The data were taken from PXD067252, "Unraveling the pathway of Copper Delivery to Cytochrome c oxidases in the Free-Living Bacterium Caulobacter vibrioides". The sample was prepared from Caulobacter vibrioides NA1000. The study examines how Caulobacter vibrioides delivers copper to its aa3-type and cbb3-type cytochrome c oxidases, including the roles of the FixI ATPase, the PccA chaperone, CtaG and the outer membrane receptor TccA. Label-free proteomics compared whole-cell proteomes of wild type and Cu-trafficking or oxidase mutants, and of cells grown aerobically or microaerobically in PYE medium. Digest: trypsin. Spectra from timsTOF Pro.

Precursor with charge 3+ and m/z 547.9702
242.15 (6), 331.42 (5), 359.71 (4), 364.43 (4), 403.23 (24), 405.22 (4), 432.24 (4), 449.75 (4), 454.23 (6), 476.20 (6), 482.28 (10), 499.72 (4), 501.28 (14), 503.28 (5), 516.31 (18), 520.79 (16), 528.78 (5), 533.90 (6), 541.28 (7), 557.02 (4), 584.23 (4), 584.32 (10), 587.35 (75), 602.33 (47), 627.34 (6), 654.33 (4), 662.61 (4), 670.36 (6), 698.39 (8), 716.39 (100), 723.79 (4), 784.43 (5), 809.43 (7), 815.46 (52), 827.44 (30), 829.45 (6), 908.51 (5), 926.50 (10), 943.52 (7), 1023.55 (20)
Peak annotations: y3 at 403.23; b8-H2O²⁺ at 405.22; int. PQVE at 454.23; b5 at 501.28; y4 at 516.31; y9²⁺ at 520.79; b6-H2O at 584.32; y5 at 587.35; b6 at 602.33; int. PFTPQV at 670.36; y6 at 716.39; b8-H2O at 809.43; y7 at 815.46; b8 at 827.44; b9-H2O at 908.51; b9 at 926.50; y8 at 943.52; y9-NH3 at 1023.55
Proposed sequence: AGKPFTPQVEALLDR
Confidence in the match: 99%
Other contenders: none found
Modified residues: none; Theoretical neutral mass: 1640.8886 Da; Error: +0.1 ppm; Share of listed intensity explained: 80%; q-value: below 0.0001; Source protein: NTF2 superfamily protein (CCNA_03898, A0A0H3ICS7); Residues: 125-139; Protein's organism: Caulobacter vibrioides; Measured neutral mass: 1640.889 Da; Order not shown by the fragments: A1-F5, L13-R15